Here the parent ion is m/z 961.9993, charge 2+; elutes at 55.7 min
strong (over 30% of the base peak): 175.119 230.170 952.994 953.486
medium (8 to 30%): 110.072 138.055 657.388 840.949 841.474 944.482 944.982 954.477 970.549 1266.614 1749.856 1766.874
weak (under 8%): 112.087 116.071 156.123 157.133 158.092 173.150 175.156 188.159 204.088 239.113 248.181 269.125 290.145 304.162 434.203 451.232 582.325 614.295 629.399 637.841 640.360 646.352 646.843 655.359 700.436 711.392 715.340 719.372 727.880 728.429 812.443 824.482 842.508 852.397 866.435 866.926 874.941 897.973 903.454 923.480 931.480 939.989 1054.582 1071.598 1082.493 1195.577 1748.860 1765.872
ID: QNGK(+229.16)ALETHTYFER
Assignment confidence: 0.99
Mods: a TMT 6/10/11-plex tag on K4 | Formula: C82[13C]4H132N23[15N]O26 | Mass error: -0.5 ppm | Intensity explained: 74% | Cleavages seen: 13 of 13 | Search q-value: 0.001 | Measured neutral mass: 1921.984 Da
Identified fragments:
imm. H 110.07
imm. R-NH3 112.09
y1-NH3 158.09
y1 175.12
whole tag 230.17
internal TH 239.11
y2 304.16
y3-NH3 434.20
y3 451.23
y4 614.30
b4-NH3 640.36
b10-H2O^2 646.35
b10-NH3^2 646.84
b10^2 655.36
b4 657.39
a5 700.44
b5-NH3 711.39
y5 715.34
b11-H2O^2 727.88
b5 728.43
y11^2 812.44
b6-NH3 824.48
y12^2 840.95
y6 852.40
b13-NH3^2 866.44
b13^2 874.94
y13^2 897.97
prec-H2O^2 952.99
prec-NH3^2 953.49
b7 970.55
b8-NH3 1054.58
b8 1071.60
y8 1082.49
y9 1195.58
y10 1266.61
b13 1748.86
b13+i 1749.86

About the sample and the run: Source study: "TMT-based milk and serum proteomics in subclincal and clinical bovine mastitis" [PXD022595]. This one is from Bos taurus. Cleavage enzyme: trypsin. Instrument of acquisition: Q Exactive.